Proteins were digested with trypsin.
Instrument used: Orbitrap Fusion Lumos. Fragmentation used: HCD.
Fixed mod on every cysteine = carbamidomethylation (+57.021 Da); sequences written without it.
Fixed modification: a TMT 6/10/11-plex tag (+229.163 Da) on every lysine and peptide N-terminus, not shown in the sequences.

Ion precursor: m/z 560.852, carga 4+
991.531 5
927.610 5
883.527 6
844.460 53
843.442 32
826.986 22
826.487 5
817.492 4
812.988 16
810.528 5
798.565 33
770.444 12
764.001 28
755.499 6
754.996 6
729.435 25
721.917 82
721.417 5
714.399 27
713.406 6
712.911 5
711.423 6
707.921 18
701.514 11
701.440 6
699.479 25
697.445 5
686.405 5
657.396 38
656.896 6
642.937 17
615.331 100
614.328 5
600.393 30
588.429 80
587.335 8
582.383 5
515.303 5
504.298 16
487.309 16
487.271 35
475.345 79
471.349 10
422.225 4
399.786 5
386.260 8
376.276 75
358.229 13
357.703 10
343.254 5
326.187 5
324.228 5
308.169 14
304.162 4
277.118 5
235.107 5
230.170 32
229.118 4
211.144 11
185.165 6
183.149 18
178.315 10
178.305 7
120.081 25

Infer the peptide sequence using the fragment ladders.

Precursor m/z 560.852 at 4+ works out to 2239.379 Da neutral mass.

The y-ion series, read from the C-terminus, with a start of 19.018 (water plus a proton):
y1 376.276: +357.258 = K(+229.16)
y2 475.345: +99.069 = V
y3 588.429: +113.084 = L/I
y4 701.514: +113.085 = L/I
y5 798.565: +97.051 = P
y6 927.610: +129.045 = E
Remainder from the last y ion to MH+: 1312.78 = a stretch of undetermined residues

b fragments, read from the N-terminus, starting with one proton (1.007):
b ion 358.229: +357.222 = a gap that fits Q, or A + G, after taking off the terminal +229.16 (order open)
b ion 487.271: +129.042 = E
b ion 615.331: +128.060 = Q
b ion 714.399: +99.068 = V
b ion 843.442: +129.043 = E

b 843.442 plus y 927.610 differs from the neutral mass plus two protons by 470.34 = a gap that fits K(+229.16) + L/I (order open)

From these steps alone: [357.222 Da]EQVE[470.34 Da]EPLLVK. Read L as L or I.

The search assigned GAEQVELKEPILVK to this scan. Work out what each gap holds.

- (+229.16)-GA: calculated 357.222, observed 357.222
- LK(+229.16): calculated 470.342, observed 470.34
Total: 2239.376 Da calculated, 2239.379 Da from the precursor.

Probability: 99%
Ions assigned:
mz,ion
376.276,y1
475.345,y2
588.429,y3
701.514,y4
798.565,y5
399.786,y5++
927.610,y6
642.937,y7++
699.479,y8++
764.001,y9++
358.229,b2
487.271,b3
615.331,b4
714.399,b5
843.442,b6
657.396,b8++
721.917,b9++
770.444,b10++
826.986,b11++
883.527,b12++
754.996,y9-H2O++
712.911,b9-H2O++
713.406,b9-NH3++
587.335,a4
686.405,a5
183.149,internal-PI-CO
211.144,internal-PI
229.118,internal-VE
324.228,internal-PIL
471.349,internal-LK
487.309,internal-KE
582.383,internal-ELK-H2O
600.393,internal-ELK
697.445,internal-LKEP
729.435,internal-ELKE
230.170,tag ion
755.499,y9-H2O++ isotope